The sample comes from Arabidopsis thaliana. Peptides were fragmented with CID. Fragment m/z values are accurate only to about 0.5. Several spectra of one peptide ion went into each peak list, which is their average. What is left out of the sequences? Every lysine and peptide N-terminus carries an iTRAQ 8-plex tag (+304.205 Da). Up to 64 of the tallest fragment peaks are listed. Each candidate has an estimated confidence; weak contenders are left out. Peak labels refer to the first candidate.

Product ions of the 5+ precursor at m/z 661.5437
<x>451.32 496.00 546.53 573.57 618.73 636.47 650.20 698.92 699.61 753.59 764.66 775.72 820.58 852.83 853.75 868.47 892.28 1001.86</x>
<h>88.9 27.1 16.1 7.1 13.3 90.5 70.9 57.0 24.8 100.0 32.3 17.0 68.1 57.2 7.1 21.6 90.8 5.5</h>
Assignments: y1 = 451.32; y3 = 636.47
Best candidate: GGRPEFIFEDGQYPEQVDWIGQK
Confidence: 60%